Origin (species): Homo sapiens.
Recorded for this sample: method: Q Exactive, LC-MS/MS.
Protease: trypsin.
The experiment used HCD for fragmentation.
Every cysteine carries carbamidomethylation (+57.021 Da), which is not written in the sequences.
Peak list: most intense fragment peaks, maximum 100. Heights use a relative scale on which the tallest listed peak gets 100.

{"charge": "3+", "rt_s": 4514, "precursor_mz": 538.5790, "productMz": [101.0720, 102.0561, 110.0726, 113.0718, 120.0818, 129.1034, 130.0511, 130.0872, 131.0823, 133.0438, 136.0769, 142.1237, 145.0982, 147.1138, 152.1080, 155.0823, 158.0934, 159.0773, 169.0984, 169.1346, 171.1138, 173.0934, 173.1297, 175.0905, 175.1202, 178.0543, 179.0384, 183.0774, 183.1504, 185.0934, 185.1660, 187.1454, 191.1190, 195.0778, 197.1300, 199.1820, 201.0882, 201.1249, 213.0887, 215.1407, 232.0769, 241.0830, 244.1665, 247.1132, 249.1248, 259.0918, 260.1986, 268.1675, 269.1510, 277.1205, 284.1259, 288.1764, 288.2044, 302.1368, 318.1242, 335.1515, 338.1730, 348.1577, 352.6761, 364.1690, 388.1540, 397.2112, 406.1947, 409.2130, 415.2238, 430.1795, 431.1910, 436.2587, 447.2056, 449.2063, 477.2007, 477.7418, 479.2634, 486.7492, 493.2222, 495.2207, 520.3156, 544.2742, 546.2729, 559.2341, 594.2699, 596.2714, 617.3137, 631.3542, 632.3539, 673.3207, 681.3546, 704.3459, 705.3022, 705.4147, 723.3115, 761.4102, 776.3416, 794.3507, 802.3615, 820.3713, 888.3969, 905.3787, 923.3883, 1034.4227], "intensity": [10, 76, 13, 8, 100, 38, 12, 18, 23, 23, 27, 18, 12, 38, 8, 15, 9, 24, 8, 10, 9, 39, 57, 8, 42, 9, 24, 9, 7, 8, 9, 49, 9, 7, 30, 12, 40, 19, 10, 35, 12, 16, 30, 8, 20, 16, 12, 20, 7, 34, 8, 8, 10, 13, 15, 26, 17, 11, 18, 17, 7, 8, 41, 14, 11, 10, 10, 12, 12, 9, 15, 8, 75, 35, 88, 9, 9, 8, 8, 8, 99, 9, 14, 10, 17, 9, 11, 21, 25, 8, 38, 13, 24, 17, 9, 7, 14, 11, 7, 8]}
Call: LTAEFEEAQ[Deamidated]TSACR
Certainty: 0.99
Mods: deamidation on Q9
Calculated mass: 1612.7039 Da
Mass error: +7.0 ppm
Backbone bonds with an ion: 10 of 13
Protein: Ribosome-binding protein 1 (RRBP1, Q9P2E9)
Location: 1311-1324
Protein's organism: Homo sapiens
Measured neutral mass: 1612.715 Da
Order not fixed by the main ion series: L1-T2, A3-E4, F5-E6
Peak identities:
| m/z | ion |
|---|---|
| 102.0561 | imm E |
| 120.0818 | imm F |
| 133.0438 | imm C(cam) |
| 158.0934 | y1-NH3 |
| 175.1202 | y1 |
| 187.1454 | a2 |
| 197.1300 | b2-H2O |
| 215.1407 | b2 |
| 247.1132 | y4++ |
| 268.1675 | b3-H2O |
| 284.1259 | internal TAE-H2O |
| 302.1368 | internal TAE |
| 318.1242 | y2-NH3 |
| 335.1515 | y2 |
| 348.1577 | internal AEF |
| 397.2112 | b4-H2O |
| 406.1947 | y3 |
| 415.2238 | b4 |
| 449.2063 | internal TAEF |
| 477.2007 | internal AEFE |
| 493.2222 | y4 |
| 544.2742 | b5-H2O |
| 594.2699 | y5 |
| 673.3207 | b6-H2O |
| 705.3022 | y6-H2O |
| 723.3115 | y6 |
| 776.3416 | y7-H2O |
| 794.3507 | y7 |
| 802.3615 | b7-H2O |
| 820.3713 | b7 |
| 905.3787 | y8-H2O |
| 923.3883 | y8 |
| 1034.4227 | y9-H2O |